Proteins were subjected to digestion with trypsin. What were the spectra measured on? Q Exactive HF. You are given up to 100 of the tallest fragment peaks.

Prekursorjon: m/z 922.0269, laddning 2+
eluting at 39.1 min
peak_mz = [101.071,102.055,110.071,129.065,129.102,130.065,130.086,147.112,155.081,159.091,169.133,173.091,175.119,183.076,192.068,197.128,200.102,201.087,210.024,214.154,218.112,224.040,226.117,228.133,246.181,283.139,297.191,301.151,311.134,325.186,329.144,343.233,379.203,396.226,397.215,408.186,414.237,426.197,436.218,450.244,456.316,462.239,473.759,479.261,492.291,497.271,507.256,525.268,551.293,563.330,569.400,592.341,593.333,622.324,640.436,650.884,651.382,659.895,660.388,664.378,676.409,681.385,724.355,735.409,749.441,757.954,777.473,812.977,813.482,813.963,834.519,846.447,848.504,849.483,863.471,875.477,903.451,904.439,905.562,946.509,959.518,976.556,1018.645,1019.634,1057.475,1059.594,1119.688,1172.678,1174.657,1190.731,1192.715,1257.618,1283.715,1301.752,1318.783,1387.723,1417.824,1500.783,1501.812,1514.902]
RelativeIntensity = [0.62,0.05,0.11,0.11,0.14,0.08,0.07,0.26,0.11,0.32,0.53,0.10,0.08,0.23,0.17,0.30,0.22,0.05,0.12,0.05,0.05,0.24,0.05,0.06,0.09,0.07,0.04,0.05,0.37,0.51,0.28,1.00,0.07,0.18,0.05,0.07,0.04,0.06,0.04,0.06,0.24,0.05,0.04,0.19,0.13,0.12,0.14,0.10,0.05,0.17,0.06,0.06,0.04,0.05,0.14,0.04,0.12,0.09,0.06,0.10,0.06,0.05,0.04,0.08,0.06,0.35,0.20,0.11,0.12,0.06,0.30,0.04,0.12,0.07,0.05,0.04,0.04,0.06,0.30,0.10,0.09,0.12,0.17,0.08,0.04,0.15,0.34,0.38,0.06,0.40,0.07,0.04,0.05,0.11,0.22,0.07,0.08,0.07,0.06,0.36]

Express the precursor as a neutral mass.
The expression (m/z − 1.00728) × 2 evaluates to 1842.039 Da.

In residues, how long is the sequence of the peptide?
It contains 18 residues.

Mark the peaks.
y1 +K 147.112
y2 +V 246.181
y3 +P 343.233
y4 +L 456.316
y5 +L 569.400
y6 +A 640.436
y8 +GH 834.519
y9 +A 905.562
y10 +L 1018.645
y11 +T 1119.688
y12 +A 1190.731
y13 +Q 1318.783
y13^2 659.895
y15 +PV 1514.902
y15^2 757.954
b2 +EA 201.087
b3 +Q 329.144
b4 +P 426.197
b5 +V 525.268
b7 +QA 724.355
b14 1387.723
y1-18 129.102
y1-17 130.086
y13-17 1301.752
y13-18^2 650.884
y13-17^2 651.382
y15-17^2 749.441
y16-18^2 812.977
y17-18^2 848.504
b2-18 183.076
b3-18 311.134
b4-18 408.186
b5-18 507.256
b13-17 1257.618
a1 102.055
a2 173.091
a3 301.151
a5 497.271
internal AG 129.065
internal PV-28 169.133
internal PV 197.128
internal AQ 200.102
internal QP 226.117
internal VQ 228.133
internal QPV 325.186
internal AQPV 396.226
internal QATL 414.237
imm(Q) 101.071
imm(H) 110.071
y16-18^2 M+1 813.482

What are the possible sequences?
EAQPVQATLAGHALLPVK - 99%

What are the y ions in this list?
y1, y2, y3, y4, y5, y6, y8, y9, y10, y11, y12, y13 and y15.

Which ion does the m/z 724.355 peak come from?
Identity of m/z 724.355: b7 - the first 7 residues (EAQPVQA), charge 1+.